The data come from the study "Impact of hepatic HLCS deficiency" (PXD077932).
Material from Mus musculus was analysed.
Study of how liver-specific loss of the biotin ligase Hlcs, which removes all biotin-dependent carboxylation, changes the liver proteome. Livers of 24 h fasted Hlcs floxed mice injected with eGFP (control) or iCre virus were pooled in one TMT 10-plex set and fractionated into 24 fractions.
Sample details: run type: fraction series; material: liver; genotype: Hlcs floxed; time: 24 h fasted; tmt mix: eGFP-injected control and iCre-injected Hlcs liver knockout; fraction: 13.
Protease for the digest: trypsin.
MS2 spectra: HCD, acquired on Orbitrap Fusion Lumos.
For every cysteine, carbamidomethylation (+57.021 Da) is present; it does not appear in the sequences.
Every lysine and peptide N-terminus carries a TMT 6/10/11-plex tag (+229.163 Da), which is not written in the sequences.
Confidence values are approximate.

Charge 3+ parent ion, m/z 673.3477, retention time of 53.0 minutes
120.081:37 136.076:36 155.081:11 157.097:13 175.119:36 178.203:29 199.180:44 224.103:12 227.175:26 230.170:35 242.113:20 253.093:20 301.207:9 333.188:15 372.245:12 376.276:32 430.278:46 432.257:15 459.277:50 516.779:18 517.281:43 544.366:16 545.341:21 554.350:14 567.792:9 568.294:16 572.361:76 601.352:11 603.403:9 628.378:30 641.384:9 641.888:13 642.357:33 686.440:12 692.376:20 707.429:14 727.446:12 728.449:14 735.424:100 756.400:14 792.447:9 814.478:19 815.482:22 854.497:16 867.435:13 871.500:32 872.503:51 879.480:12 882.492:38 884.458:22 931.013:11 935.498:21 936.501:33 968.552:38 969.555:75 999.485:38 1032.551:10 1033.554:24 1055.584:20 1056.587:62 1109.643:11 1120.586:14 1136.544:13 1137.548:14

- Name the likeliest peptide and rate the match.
  AASIYFHDQNPDAALR - secure, 99%

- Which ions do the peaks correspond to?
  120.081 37 immonium F
136.076 36 immonium Y
155.081 11 ?
157.097 13 ?
175.119 36 y1
178.203 29 ?
199.180 44 ?
224.103 12 ?
227.175 26 ?
230.170 35 tag ion
242.113 20 ?
253.093 20 ?
301.207 9 b1
333.188 15 ?
372.245 12 b2
376.276 32 ?
430.278 46 y4
432.257 15 ?
459.277 50 b3
516.779 18 ?
517.281 43 ?
544.366 16 a4
545.341 21 ?
554.350 14 b4-H2O
567.792 9 b8++
568.294 16 ?
572.361 76 b4
601.352 11 ?
603.403 9 ?
628.378 30 ?
641.384 9 ?
641.888 13 ?
642.357 33 y6
686.440 12 ?
692.376 20 ?
707.429 14 a5
727.446 12 ?
728.449 14 ?
735.424 100 b5
756.400 14 y7
792.447 9 ?
814.478 19 ?
815.482 22 ?
854.497 16 a6
867.435 13 y8-NH3
871.500 32 ?
872.503 51 ?
879.480 12 ?
882.492 38 b6
884.458 22 y8
931.013 11 ?
935.498 21 ?
936.501 33 ?
968.552 38 ?
969.555 75 ?
999.485 38 y9
1032.551 10 ?
1033.554 24 ?
1055.584 20 ?
1056.587 62 ?
1109.643 11 ?
1120.586 14 ?
1136.544 13 y10
1137.548 14 y10 iso1

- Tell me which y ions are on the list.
  y1, y4, y6, y7, y8, y9 and y10.

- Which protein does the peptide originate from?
  Coatomer subunit epsilon (Cope, O89079), residues 123 to 138.

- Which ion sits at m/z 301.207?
  At m/z 301.207: b1, corresponding to the first residue (A), charge 1+.